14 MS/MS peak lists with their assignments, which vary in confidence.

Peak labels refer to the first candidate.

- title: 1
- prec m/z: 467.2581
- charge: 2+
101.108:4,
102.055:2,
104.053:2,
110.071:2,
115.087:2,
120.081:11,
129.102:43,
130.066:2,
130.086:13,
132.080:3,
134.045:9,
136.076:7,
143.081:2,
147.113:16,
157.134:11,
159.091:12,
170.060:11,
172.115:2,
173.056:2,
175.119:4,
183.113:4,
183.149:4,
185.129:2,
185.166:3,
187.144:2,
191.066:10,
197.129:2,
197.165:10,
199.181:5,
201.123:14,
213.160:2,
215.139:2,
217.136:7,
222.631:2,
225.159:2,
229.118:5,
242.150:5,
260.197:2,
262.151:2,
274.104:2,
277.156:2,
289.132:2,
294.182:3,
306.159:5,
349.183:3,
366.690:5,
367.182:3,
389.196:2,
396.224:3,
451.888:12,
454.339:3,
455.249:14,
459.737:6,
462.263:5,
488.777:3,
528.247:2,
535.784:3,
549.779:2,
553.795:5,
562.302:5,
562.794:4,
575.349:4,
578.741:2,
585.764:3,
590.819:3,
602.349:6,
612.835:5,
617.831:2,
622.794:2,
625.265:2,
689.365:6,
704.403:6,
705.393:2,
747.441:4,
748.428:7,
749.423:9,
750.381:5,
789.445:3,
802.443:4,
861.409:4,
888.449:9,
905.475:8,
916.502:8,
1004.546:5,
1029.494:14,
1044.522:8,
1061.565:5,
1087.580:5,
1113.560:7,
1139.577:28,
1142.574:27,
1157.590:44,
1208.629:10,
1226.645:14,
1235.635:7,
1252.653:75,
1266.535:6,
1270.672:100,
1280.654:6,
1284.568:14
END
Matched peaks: 201.12: a2, 229.12: b2, 462.26: y4, 175.12: y1, 575.35: y5, 349.18: y3, 262.15: y2, 222.63: y4-H2O²⁺, 102.06: E immonium
Interpretation: DLELLSSR selected as M+1
Confidence: highly likely, 85%
Other candidates: something unlisted (less likely, 15%)

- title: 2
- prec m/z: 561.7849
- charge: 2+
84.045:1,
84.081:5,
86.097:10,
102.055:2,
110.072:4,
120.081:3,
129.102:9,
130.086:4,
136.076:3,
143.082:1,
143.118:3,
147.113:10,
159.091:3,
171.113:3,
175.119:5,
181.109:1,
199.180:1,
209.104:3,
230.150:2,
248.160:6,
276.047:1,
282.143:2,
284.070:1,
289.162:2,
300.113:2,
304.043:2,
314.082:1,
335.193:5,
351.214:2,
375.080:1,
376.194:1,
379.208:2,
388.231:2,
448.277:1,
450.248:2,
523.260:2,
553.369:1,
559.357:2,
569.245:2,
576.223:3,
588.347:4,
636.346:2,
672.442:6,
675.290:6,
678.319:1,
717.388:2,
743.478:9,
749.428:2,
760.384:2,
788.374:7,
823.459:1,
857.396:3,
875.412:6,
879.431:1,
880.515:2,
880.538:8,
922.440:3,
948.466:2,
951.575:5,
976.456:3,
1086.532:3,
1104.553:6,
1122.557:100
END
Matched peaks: 1122.56: precursor, 86.10: L/I immonium, 147.11: y1, 129.10: y1-H2O, 788.37: b6, 875.41: b7, 248.16: y2, 675.29: b5, 335.19: y3, 84.08: K-NH3 immonium, 130.09: y1-NH3, 976.46: b8, 120.08: F immonium, 576.22: b4, 857.40: b7-H2O, 300.11: b2, 948.47: a8, 760.38: a6, 230.15: y2-H2O, 102.06: E immonium, 448.28: y4, 823.46: y7, 84.05: E-H2O immonium
Interpretation: C(+39.99)RFEVLSTK
Confidence: more likely than not, 75%
Other candidates: something unlisted (less likely, 25%)

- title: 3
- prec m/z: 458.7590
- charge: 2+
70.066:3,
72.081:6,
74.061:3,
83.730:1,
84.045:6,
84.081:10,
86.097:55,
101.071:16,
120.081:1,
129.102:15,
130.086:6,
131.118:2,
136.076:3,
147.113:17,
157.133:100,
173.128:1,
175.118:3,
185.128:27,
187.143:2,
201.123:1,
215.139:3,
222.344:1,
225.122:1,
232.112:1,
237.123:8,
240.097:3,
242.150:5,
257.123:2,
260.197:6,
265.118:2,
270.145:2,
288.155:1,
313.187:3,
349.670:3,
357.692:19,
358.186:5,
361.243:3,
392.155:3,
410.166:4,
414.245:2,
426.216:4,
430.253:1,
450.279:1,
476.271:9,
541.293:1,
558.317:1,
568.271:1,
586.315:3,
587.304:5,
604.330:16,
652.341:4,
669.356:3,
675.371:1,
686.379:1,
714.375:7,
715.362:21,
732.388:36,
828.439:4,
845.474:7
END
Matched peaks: 157.13: a2, 86.10: L/I immonium, 732.39: y6, 185.13: b2, 715.36: y6-NH3, 357.69: y6-H2O²⁺, 147.11: y1, 604.33: y5, 101.07: Q immonium, 129.10: y1-H2O, 84.08: K-NH3 immonium, 476.27: y4, 845.47: y7, 714.38: y6-H2O, 260.20: y2, 130.09: y1-NH3, 84.05: Q-NH3 immonium, 587.30: y5-NH3, 242.15: internal-LQ, 358.19: y6-NH3²⁺, 828.44: y7-NH3, 215.14: internal-TL, 74.06: T immonium, 361.24: y3, 313.19: b3, 586.32: y5-H2O, 257.12: internal-QQ, 187.14: internal-TL-CO
Interpretation: ALQQS(+27.99)TLK
Confidence: highly likely, 85%
Other candidates: something unlisted (less likely, 15%)

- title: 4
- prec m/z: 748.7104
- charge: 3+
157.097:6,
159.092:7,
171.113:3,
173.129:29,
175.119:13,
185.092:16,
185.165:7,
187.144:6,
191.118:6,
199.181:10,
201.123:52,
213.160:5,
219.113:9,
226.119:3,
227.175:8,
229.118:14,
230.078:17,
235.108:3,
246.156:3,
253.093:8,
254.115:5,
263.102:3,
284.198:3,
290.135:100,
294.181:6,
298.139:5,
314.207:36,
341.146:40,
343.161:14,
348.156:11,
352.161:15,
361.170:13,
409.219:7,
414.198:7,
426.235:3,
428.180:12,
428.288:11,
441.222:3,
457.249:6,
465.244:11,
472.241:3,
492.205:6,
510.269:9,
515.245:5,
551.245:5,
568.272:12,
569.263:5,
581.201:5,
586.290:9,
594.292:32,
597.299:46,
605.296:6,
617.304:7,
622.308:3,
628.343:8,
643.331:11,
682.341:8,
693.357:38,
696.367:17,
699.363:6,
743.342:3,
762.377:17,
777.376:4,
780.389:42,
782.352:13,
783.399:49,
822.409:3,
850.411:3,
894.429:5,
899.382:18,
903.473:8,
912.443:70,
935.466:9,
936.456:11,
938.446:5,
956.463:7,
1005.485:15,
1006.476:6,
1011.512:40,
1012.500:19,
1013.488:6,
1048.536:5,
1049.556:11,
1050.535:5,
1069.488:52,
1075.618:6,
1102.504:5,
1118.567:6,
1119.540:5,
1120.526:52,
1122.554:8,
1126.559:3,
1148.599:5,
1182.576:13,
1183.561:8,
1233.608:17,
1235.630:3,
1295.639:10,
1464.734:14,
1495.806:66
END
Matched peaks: 912.44: y8, 1120.53: b11, 783.40: y7, 597.30: y5, 780.39: b7, 341.15: internal-PGAD, 1011.51: y9, 693.36: b6, 594.29: b5, 762.38: b7-H2O, 1233.61: b12, 696.37: y6, 352.16: b3, 1464.73: y14, 175.12: y1, 465.24: b4, 510.27: y4, 1122.55: precursor²⁺, 253.09: b2, 409.22: y3, 617.30: b12²⁺, 894.43: y8-H2O, 246.16: y2, 226.12: internal-PGA
Interpretation: S(+27.99)HVLEVSPGADIVESVSTYAR
Confidence: about even, 60%
Other candidates: (+27.99)-SHVLEVSPGADIVESVSTYAR (less likely, 20%); something unlisted (less likely, 20%)
The site of the modification is ambiguous.

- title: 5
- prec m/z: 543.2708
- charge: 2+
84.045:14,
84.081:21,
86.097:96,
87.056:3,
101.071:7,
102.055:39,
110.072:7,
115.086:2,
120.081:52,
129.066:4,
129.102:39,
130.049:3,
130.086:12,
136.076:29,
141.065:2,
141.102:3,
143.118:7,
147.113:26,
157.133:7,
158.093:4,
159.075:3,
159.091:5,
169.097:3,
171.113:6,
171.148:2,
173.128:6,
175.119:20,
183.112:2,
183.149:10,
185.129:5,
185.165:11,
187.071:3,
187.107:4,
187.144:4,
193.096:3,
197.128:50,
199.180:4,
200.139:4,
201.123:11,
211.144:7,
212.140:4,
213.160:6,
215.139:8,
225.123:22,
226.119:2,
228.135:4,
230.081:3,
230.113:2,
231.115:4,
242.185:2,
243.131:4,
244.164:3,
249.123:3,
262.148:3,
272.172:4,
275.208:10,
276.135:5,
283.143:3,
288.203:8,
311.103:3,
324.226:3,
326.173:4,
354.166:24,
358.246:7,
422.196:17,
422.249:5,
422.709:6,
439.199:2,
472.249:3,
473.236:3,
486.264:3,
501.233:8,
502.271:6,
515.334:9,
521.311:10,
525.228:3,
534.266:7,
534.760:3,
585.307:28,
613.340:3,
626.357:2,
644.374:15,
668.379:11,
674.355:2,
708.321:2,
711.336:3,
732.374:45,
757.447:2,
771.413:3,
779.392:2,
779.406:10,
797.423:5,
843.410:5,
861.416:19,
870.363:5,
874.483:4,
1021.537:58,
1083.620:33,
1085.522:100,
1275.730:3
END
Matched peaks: 86.10: L/I immonium, 120.08: F immonium, 197.13: a2, 732.37: y5, 102.06: E immonium, 129.10: y1-H2O, 136.08: Y immonium, 585.31: y4, 147.11: y1, 354.17: b3, 225.12: b2, 84.08: K-NH3 immonium, 861.42: y6, 84.05: a1, 130.09: y1-NH3, 668.38: y5-CH4SO, 275.21: y2, 521.31: y4-CH4SO, 501.23: b4, 534.27: precursor-H2O²⁺, 358.25: y3-CH4SO, 843.41: y6-H2O, 797.42: y6-CH4SO, 276.14: internal-M(+15.99)K, 326.17: a3, 473.24: a4, 534.76: precursor-NH3²⁺, 311.10: internal-YM(+15.99), 439.20: internal-YM(+15.99)K
Interpretation: E(-18.01)LEFYM(+15.99)KK
Confidence: more likely than not, 80%
Other candidates: ELE(-18.01)FYM(+15.99)KK (less likely, 10%); something unlisted (less likely, 10%)
The site of the modification is ambiguous.

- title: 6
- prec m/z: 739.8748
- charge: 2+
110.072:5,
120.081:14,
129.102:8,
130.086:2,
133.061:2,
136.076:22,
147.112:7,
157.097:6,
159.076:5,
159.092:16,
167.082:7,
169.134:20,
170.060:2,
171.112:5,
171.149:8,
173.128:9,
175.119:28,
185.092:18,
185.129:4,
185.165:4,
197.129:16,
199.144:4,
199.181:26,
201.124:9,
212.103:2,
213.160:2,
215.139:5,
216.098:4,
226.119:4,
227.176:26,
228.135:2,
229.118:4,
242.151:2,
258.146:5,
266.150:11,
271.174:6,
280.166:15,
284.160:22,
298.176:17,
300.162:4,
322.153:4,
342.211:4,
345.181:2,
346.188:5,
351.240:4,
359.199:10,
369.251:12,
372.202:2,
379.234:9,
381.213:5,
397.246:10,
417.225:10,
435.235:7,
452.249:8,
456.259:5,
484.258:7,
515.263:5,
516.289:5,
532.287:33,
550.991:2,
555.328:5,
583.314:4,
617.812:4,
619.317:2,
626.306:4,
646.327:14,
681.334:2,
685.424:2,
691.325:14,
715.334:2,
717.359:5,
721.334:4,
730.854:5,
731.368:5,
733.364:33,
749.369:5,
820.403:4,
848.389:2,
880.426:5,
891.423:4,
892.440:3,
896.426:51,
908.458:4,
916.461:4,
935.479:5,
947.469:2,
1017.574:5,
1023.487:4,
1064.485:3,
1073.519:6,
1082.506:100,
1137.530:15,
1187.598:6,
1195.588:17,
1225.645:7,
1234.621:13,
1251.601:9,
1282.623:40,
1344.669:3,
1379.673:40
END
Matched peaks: 1082.51: y8, 896.43: y7, 1282.62: y10, 1379.67: y11, 532.29: y4, 733.36: y6, 175.12: y1, 136.08: Y immonium, 284.16: b3, 169.13: a2, 185.09: internal-PS, 1195.59: y9, 298.18: internal-PSI, 159.09: W immonium, 197.13: b2, 280.17: internal-PSI-H2O, 120.08: F immonium, 646.33: y5, 369.25: a4, 266.15: b3-H2O, 397.25: b4, 417.23: y3-H2O, 173.13: internal-SI-CO, 379.23: b4-H2O, 201.12: internal-SI, 435.24: y3, 484.26: internal-PSIW, 167.08: internal-PS-H2O, 157.10: internal-PS-CO, 515.26: y4-NH3, 731.37: precursor-NH3²⁺, 1064.49: y8-H2O, 947.47: b8, 681.33: y11-H2O²⁺, 212.10: internal-NP
Interpretation: VPSIWYSNPP(+15.99)FR
Confidence: more likely than not, 70%
Other candidates: something unlisted (less likely, 30%)

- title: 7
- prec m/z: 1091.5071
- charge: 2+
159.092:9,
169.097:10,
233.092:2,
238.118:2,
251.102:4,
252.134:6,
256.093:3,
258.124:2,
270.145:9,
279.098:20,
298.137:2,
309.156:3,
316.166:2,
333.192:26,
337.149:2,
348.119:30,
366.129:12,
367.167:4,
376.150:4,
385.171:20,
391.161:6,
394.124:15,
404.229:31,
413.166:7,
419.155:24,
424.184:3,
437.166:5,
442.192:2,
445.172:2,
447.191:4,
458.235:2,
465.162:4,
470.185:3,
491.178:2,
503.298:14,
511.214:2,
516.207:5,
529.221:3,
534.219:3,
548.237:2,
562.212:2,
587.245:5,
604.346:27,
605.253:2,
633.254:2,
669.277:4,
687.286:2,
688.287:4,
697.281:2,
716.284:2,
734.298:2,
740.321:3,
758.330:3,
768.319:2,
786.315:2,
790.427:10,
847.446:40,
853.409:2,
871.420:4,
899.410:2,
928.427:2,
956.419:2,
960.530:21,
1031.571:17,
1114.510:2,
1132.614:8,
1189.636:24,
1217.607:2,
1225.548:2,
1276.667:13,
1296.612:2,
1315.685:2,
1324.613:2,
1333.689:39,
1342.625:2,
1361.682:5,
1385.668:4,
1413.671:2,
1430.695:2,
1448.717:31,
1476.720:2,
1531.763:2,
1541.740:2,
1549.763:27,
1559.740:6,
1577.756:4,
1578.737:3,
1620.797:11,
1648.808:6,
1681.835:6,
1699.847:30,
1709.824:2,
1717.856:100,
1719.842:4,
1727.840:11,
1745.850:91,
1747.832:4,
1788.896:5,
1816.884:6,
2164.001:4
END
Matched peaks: 1745.85: y17, 847.45: y7, 1333.69: y13, 404.23: y3, 1448.72: y14, 348.12: b3-H2O, 604.35: y5, 333.19: y2, 419.16: b4-H2O, 1189.64: y11, 960.53: y8, 279.10: b2, 1031.57: y9, 503.30: y4, 1276.67: y12, 366.13: b3, 1727.84: y17-H2O, 790.43: y6, 169.10: internal-AP, 159.09: W immonium, 1132.61: y10, 413.17: internal-PAT(+27.99)D, 1816.88: y18, 1559.74: y15-H2O, 1648.81: y16, 587.25: b6-H2O, 516.21: b5-H2O, 437.17: b4, 251.10: a2, 1577.76: y15, 470.19: internal-PAT(+27.99)DG, 534.22: b5, 716.28: b7-H2O, 298.14: internal-PAT(+27.99), 1315.69: y13-H2O, 258.12: internal-AW, 316.17: y2-NH3, 605.25: b6, 1430.70: y14-H2O, 734.30: b7
Interpretation: YDSAPAT(+27.99)DGSGTALGWTVAWK
Confidence: highly likely, 85%
Other candidates: something unlisted (less likely, 15%)

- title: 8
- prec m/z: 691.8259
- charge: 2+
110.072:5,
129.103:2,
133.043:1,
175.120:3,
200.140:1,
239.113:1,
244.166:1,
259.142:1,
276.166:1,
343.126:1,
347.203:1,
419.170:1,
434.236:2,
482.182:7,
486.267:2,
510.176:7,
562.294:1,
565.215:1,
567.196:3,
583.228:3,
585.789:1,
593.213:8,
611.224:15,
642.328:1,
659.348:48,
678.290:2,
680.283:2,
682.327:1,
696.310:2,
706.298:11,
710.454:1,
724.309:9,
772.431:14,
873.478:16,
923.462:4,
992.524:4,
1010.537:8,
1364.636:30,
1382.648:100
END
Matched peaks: no assignments
Interpretation: unknown

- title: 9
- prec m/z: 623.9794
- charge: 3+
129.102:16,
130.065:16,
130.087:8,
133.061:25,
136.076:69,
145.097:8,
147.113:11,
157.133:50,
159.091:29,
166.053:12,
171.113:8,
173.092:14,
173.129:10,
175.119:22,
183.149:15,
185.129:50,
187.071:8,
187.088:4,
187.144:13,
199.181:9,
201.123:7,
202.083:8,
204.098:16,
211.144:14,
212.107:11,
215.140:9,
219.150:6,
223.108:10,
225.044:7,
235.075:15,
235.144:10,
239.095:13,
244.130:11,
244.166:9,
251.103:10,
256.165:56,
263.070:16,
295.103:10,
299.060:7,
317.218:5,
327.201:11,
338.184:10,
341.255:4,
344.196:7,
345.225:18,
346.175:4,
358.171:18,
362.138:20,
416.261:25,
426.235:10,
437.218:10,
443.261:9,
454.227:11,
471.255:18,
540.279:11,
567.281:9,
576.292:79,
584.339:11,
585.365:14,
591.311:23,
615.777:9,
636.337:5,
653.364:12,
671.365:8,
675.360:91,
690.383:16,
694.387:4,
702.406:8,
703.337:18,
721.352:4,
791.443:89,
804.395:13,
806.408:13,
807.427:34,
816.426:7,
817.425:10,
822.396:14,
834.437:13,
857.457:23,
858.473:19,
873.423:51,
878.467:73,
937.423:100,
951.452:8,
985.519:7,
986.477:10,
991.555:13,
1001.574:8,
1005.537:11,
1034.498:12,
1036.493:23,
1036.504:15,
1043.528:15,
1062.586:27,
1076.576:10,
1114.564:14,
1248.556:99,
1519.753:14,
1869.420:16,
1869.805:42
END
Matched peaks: 937.42: y8, 675.36: y6, 576.29: y5, 136.08: Y immonium, 873.42: y8-CH4SO, 416.26: y4, 1036.49: y9, 175.12: y1, 362.14: internal-VN(+0.98)M(+15.99), 345.23: y3, 358.17: internal-GSNV, 471.26: b5, 822.40: y7, 834.44: b8, 653.36: b7-H2O, 327.20: internal-NVL, 584.34: b6, 454.23: b5-NH3, 338.18: y6²⁺, 443.26: a5, 171.11: b2, 816.43: b8-H2O
Interpretation: IGSNVLSYVN(+0.98)M(+15.99)VC(+57.02)AGLR
Confidence: almost certain, 99%

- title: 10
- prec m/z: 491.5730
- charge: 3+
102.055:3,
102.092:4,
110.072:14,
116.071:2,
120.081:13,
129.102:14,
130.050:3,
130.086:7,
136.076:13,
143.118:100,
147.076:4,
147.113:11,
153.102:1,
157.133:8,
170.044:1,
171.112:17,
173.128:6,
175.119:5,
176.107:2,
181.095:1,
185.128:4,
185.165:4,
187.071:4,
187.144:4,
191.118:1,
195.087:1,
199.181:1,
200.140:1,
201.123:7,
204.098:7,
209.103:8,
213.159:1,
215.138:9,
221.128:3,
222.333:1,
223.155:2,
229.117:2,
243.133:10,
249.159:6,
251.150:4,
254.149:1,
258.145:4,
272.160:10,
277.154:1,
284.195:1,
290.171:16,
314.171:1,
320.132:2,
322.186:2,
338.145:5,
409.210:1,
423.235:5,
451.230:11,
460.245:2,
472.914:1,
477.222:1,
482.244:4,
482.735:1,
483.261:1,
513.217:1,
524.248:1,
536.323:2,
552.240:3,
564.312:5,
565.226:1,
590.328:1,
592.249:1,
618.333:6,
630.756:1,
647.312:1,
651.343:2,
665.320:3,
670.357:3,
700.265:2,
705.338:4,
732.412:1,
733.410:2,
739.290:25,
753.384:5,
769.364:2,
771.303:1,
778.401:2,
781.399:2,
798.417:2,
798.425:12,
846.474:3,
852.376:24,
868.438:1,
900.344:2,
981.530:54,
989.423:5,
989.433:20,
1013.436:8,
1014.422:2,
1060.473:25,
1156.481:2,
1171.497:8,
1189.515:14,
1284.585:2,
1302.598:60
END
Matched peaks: 143.12: a2, 1302.60: y11, 739.29: y6, 1060.47: y9, 852.38: y7, 989.43: y8, 171.11: b2, 290.17: y2, 1189.52: y10, 110.07: H immonium, 129.10: y1-H2O, 147.11: y1, 451.23: internal-LEAH, 272.16: y2-H2O, 243.13: internal-LE, 215.14: internal-LE-CO, 209.10: internal-AH, 1171.50: y10-H2O, 130.09: y1-NH3, 201.12: internal-LS, 173.13: internal-LS-CO, 338.15: internal-EAH, 251.15: internal-HL, 102.06: E immonium, 1284.59: y11-H2O, 322.19: internal-AHL, 223.16: internal-HL-CO, 153.10: b2-H2O, 284.20: b3, 314.17: internal-LEA, 565.23: y4
Interpretation: GILEAHLSSC(+57.02)DE(+14.02)K
Confidence: highly likely, 90%

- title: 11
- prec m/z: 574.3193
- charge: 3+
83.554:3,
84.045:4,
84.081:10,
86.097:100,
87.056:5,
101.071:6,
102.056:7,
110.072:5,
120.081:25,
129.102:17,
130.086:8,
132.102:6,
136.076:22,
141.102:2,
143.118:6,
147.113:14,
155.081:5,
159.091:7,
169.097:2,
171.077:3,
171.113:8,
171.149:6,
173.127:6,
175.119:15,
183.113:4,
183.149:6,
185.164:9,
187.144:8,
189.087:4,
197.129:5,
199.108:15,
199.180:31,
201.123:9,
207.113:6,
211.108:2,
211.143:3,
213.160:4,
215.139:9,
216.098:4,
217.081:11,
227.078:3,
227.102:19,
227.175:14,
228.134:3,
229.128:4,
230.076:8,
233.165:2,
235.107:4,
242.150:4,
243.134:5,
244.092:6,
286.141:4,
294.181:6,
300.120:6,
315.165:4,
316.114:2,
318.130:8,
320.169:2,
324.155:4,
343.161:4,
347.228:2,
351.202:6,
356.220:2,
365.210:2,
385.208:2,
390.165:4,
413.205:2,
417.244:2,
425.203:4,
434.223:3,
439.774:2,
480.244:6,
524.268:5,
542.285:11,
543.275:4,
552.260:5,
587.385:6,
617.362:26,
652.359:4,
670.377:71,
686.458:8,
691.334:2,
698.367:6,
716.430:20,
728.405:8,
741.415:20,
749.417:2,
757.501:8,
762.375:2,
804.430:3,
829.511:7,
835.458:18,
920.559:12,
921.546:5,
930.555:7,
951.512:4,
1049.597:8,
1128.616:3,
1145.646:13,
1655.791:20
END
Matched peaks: 86.10: L/I immonium, 199.18: a2, 835.46: b8-H2O, 129.10: y1-H2O, 227.18: b2, 147.11: y1, 542.29: b5, 84.08: K-NH3 immonium, 130.09: y1-NH3, 102.06: E immonium, 698.37: y6, 524.27: b5-H2O, 84.05: E-H2O immonium, 951.51: y9-H2O, 804.43: y15²⁺, 356.22: b3, 316.11: internal-EEG, 385.21: y7²⁺
Interpretation: IIEEGPITVAPQ(-17.03)ETIK
Confidence: less likely, 35%
Other candidates: something unlisted (more likely than not, 65%)

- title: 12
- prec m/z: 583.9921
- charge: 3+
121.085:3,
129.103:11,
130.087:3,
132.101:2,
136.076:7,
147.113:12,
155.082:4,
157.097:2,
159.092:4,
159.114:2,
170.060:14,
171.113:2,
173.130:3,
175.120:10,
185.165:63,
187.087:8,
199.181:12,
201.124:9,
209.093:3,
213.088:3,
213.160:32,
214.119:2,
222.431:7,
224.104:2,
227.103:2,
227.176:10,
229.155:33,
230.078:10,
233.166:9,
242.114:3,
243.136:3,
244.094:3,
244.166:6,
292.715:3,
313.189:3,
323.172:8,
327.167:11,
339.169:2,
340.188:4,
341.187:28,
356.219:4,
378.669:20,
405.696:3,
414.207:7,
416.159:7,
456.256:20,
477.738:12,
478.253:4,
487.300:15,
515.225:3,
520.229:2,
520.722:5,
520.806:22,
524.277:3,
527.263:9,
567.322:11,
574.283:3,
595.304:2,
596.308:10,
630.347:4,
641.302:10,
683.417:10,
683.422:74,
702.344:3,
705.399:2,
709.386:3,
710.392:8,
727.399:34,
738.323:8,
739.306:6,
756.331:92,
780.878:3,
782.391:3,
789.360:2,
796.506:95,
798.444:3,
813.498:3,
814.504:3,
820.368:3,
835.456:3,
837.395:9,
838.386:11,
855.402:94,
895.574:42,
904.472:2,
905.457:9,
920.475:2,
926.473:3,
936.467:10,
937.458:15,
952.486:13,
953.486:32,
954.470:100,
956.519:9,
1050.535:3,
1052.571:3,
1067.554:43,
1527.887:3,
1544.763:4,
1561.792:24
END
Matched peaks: 954.47: b9, 796.51: y7, 855.40: b8, 756.33: b7, 683.42: y6, 185.17: internal-VL-CO, 1067.55: b10, 895.57: y8, 213.16: internal-VL, 341.19: b4, 487.30: y4, 147.11: y1, 567.32: y5-NH3, 129.10: y1-H2O, 230.08: internal-ND, 936.47: b9-H2O, 641.30: b6, 527.26: b5, 837.40: b8-H2O, 323.17: b4-H2O, 738.32: b7-H2O, 416.16: internal-WND, 739.31: b7-NH3, 244.17: y2, 155.08: b2, 159.09: W immonium, 1050.54: b10-NH3, 313.19: a4, 798.44: y14²⁺, 130.09: y1-NH3, 242.11: b3, 515.23: internal-VWND, 926.47: a9, 214.12: a3, 224.10: b3-H2O, 705.40: y12²⁺
Interpretation: PGSVWNDVVLVPSRPK
Confidence: almost certain, 99%

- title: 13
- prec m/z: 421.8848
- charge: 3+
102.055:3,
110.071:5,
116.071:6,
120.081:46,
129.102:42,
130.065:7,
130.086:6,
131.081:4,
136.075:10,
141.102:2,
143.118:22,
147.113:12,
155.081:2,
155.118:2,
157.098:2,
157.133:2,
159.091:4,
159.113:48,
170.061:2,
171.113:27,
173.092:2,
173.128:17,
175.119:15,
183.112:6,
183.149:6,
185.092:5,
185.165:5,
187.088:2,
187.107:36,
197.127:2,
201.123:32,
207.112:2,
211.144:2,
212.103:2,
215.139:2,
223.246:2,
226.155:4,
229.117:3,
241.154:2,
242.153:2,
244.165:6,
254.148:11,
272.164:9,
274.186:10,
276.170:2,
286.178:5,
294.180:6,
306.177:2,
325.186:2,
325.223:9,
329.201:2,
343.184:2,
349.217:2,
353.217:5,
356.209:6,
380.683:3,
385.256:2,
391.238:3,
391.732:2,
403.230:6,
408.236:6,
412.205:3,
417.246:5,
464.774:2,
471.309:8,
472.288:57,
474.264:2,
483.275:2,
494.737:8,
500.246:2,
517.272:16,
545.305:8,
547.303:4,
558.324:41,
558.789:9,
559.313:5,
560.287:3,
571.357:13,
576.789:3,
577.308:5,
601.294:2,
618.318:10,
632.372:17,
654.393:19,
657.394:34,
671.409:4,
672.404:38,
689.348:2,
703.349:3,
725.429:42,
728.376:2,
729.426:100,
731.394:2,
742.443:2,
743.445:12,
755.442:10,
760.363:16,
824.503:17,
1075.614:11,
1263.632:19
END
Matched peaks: 120.08: F immonium, 129.10: y1-H2O, 1263.63: precursor, 760.36: y6, 147.11: y1, 558.79: y9²⁺, 494.74: y8²⁺, 130.09: y1-NH3, 294.18: y2, 110.07: H immonium, 560.29: y4, 703.35: y5, 102.06: E immonium, 380.68: y6²⁺, 276.17: b2
Interpretation: FKDLGE(+14.02)EHFK
Confidence: less likely, 35%
Other candidates: something unlisted (more likely than not, 65%)

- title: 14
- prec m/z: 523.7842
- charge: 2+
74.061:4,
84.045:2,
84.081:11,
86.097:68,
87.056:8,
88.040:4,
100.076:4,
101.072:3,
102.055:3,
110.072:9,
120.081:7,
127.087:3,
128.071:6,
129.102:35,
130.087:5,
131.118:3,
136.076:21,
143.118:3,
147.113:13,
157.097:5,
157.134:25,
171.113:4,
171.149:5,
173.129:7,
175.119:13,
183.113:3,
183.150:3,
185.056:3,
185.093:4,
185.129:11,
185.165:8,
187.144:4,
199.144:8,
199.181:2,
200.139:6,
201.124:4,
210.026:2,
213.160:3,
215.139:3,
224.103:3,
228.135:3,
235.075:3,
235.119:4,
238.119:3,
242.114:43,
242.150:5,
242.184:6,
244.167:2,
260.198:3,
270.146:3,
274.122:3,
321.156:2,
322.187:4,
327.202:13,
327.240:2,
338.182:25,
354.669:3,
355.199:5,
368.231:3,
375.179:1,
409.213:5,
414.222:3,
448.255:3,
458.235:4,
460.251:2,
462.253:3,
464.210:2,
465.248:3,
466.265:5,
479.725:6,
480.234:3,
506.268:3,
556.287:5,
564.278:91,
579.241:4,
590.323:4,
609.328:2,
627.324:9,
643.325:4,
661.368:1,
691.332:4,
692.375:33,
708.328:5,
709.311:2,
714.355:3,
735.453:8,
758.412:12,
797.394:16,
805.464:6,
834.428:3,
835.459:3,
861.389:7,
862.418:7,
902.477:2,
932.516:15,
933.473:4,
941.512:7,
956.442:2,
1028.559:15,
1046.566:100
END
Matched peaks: 1046.57: precursor, 564.28: y4, 86.10: L/I immonium, 242.11: b2, 692.38: y5, 338.18: y2, 136.08: Y immonium, 175.12: y1, 327.20: a3, 84.08: K-NH3 immonium, 87.06: N immonium, 128.07: b1, 805.46: y6, 466.27: b4-NH3, 355.20: b3, 242.15: b4²⁺, 100.08: a1, 224.10: b2-H2O, 102.06: E immonium, 460.25: y7²⁺, 84.05: E-H2O immonium, 321.16: y2-NH3, 902.48: y7-NH3
Interpretation: (+27.99)-VNLKPEYR
Confidence: highly likely, 90%

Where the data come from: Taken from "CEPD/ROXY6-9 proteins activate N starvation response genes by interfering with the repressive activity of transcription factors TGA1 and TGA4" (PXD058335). Source species: Arabidopsis thaliana. The proteins had been digested by trypsin. The spectra were recorded on Q Exactive HF. Peaks come from MaxQuant's processed lists, in which most multiply charged fragments are given as 1+.